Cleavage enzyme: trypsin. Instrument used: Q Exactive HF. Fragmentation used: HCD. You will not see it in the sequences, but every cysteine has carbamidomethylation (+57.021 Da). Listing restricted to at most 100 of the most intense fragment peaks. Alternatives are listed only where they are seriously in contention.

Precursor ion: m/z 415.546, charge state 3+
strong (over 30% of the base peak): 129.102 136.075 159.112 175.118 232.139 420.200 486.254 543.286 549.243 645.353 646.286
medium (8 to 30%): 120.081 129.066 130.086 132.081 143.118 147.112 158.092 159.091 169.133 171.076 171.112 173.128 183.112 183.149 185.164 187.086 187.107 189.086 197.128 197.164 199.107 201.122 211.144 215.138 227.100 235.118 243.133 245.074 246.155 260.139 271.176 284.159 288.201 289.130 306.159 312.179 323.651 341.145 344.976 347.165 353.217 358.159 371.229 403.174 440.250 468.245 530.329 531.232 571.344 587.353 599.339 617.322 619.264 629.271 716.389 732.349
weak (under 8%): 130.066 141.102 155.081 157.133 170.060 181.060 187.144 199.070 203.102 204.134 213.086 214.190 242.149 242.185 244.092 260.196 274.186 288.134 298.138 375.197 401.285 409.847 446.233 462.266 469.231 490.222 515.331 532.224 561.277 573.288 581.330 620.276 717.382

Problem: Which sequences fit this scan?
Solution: {"KLEDLPENMR": 0.99}

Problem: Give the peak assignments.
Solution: 175.118 = y1 | 306.159 = y2 | 420.200 = y3 | 549.243 = y4 | 323.651 = y5 2+ | 242.185 = b2 | 371.229 = b3 | 486.254 = b4 | 599.339 = b5 | 158.092 = y1-NH3 | 289.130 = y2-NH3 | 403.174 = y3-NH3 | 531.232 = y4-H2O | 629.271 = y5-NH3 | 353.217 = b3-H2O | 468.245 = b4-H2O | 469.231 = b4-NH3 | 235.118 = b4-NH3 2+ | 581.330 = b5-H2O | 214.190 = a2 | 571.344 = a5 | 341.145 = internal PEN | 358.159 = internal LED

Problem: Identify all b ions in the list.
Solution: b2, b3, b4 and b5.

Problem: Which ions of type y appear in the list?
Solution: y1, y2, y3, y4 and y5.